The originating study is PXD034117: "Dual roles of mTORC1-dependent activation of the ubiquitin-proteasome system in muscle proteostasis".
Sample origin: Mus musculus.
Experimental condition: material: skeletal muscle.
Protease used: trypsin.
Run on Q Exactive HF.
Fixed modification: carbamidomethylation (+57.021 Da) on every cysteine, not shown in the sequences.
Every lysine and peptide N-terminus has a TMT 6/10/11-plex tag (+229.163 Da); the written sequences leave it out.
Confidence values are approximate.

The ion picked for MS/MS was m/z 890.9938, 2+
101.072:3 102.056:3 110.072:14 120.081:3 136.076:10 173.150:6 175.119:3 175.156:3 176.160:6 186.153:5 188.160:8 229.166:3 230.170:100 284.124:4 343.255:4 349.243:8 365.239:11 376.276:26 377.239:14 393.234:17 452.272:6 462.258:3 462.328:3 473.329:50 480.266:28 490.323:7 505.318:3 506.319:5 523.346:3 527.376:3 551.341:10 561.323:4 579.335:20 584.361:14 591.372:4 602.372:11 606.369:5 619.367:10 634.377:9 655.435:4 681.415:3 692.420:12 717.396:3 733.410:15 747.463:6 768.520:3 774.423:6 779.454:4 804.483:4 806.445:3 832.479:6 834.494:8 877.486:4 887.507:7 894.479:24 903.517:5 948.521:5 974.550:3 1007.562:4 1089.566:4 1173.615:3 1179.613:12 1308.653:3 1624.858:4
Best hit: YSVLSDLGDEPK
Estimated confidence: secure, 99%
Calculated mass: 1779.9660 Da
Matched intensity: 65%
Cleavages seen: 11 of 11
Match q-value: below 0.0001
Protein: Cardiomyopathy-associated protein 5 (Cmya5, Q70KF4)
Protein's organism: Mus musculus
Neutral mass: 1779.973 Da
Order not shown by the fragments: none
Peak assignments: y1 376.276, y2 473.329, y3 602.372, y4 717.396, y5 774.423, y6 887.507, y8 1089.566, b1 393.234, b2 480.266, b3 579.335, b4 692.420, b5 779.454, b6 894.479, b7 1007.562, b9 1179.613, b10 1308.653, y3-H2O 584.361, b2-H2O 462.258, b3-H2O 561.323, a1 365.239, a2 452.272, a3 551.341, imm(E) 102.056, imm(Y) 136.076, intact tag 230.170
Probable co-eluting peptide: ILAQITGTEHLTESENDNTK (3+), giving b3 527.376, y3 591.372, b4 655.435, b5 768.520